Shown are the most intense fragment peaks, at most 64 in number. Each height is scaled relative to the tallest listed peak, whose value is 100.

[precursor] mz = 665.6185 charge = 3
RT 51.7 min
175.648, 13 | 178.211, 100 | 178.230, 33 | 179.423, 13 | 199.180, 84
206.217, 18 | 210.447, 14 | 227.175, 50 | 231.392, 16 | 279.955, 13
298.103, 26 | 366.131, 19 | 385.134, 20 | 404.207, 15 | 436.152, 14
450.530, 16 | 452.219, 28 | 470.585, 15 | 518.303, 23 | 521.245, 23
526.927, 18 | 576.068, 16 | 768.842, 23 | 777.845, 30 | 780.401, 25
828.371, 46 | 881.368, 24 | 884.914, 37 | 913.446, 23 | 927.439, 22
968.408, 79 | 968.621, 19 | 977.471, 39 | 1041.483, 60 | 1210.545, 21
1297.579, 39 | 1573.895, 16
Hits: {"EADSSSDYVNM[Oxidation]DFTK[GG]R": 0.90}
PTMs: oxidation on M11 and a diglycine remnant of ubiquitin on K15
Chemical formula: C81H123N23O34S
Intensity explained: 18%
Cleavages seen: 4 of 15
Protein match: Insulin receptor substrate 4 (IRS4, O14654)
Taxon: Homo sapiens
Neutral mass: 1993.834 Da
Order not shown by the fragments: E1-V9, D12-F13, T14-R16
Explained peaks: y7 = 1041.48 | b3-H2O = 298.10 | y5 = 780.40 | y7^2 = 521.25 | y3 = 518.30 | y6 = 927.44 | b4-H2O = 385.13

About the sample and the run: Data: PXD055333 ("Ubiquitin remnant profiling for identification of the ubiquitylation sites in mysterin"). Sampled organism(s): Homo sapiens. The sample: strain: HEK293T; material: cells; genotype: mysterin RZ finger mutant (H4509A) overexpression; extract: K-ε-GG ubiquitin remnant peptide enrichment. Digestion enzyme: trypsin. Fragment spectra were generated by HCD and measured on Orbitrap Fusion Lumos.